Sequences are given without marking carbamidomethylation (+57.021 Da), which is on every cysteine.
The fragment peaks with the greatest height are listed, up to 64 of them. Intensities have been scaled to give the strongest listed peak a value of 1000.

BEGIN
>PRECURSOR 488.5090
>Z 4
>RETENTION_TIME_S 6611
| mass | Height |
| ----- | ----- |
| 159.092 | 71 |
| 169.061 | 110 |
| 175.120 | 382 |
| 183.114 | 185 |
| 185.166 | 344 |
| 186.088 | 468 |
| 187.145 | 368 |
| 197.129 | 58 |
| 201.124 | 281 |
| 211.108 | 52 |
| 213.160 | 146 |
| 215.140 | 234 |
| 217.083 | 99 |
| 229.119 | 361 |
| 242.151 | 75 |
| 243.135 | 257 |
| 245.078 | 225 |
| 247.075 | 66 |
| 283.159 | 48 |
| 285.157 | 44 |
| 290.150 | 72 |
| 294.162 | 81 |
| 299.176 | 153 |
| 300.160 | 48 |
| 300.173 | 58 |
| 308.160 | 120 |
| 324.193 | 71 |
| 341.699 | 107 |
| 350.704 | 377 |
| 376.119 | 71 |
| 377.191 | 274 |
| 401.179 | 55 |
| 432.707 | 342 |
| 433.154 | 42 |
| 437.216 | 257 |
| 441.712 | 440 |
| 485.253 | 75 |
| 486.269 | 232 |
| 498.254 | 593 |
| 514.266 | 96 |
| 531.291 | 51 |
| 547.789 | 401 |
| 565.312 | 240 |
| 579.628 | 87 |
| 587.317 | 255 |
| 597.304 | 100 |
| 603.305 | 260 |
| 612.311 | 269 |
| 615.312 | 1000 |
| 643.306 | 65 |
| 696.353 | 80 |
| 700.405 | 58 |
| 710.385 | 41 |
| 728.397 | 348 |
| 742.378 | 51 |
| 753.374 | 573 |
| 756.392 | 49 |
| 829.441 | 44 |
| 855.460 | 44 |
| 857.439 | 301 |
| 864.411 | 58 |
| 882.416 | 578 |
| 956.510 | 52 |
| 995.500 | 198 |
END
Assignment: TLRDELEVIEGMKFDR (confidence 0.99)
PTMs: none | Formula: C84H139N23O28S | Theoretical neutral mass: 1949.9881 Da | Intensity explained: 81% | Bond coverage: 13 of 15 | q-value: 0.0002 | Species: Nematostella vectensis | Neutral mass: 1950.007 Da | Order not fixed by the main ion series: T1-L2, R3-D4
Ions assigned: 175.120: y1; 185.166: internal-VI-CO; 187.145: a2; 197.129: b2-H2O; 201.124: internal-EV-CO; 211.108: internal-EV-H2O; 213.160: internal-VI; 215.140: b2; 217.083: internal-DE-CO; 229.119: internal-EV; 243.135: internal-EL; 245.078: internal-DE; 283.159: y4++; 290.150: y2; 308.160: b5++; 377.191: y6++; 401.179: internal-RDE; 432.707: y7-H2O++; 437.216: y3; 441.712: y7++; 486.269: b4; 498.254: y8++; 514.266: internal-LRDE; 547.789: y9++; 565.312: y4; 579.628: y14+++; 587.317: a5; 597.304: b5-H2O; 603.305: y10-H2O++; 612.311: y10++; 615.312: b5; 696.353: y5; 700.405: a6; 710.385: b6-H2O; 728.397: b6; 753.374: y6; 829.441: a7; 857.439: b7; 864.411: y7-H2O; 882.416: y7; 956.510: b8; 995.500: y8

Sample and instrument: Sample source (organism): Nematostella vectensis. Sample conditions: material: whole polyps (3 females pooled); strain: North Carolina population; treatment: control (20 °C, normal conditions). The enzyme used for digestion was trypsin. How were the spectra acquired? On Q Exactive, using HCD.